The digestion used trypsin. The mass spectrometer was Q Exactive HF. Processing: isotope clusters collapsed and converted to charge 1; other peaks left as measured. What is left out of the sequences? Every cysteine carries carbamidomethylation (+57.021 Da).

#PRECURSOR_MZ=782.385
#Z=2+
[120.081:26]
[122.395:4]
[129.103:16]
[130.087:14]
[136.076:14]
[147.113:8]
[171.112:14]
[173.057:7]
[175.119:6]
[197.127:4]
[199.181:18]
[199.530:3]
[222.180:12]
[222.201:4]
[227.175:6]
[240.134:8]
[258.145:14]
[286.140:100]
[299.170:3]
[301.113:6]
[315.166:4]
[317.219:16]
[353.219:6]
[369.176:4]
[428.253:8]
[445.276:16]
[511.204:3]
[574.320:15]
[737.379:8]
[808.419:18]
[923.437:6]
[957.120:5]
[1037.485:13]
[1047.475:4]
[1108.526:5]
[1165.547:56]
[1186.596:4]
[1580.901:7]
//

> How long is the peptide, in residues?
Residues: 15.

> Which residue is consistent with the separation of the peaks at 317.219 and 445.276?
A residue mass of 128.059, that of glutamine (Q), matches the observed gap of 128.057.

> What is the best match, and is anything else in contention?
GDLLGANDAYEQGLK, 99%

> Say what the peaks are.
129.103	y1-H2O
130.087	y1-NH3
136.076	imm. Y
147.113	y1
171.112	int LG
173.057	b2
199.181	int LL-CO
227.175	int LL
258.145	a3
286.140	b3
299.170	int QGL
301.113	int AND
317.219	y3
428.253	y4-NH3
445.276	y4
574.320	y5
737.379	y6
808.419	y7
923.437	y8
1037.485	y9
1108.526	y10
1165.547	y11

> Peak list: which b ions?
b2 and b3.

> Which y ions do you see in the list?
y1, y3, y4, y5, y6, y7, y8, y9, y10 and y11.

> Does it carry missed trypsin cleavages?
No, none.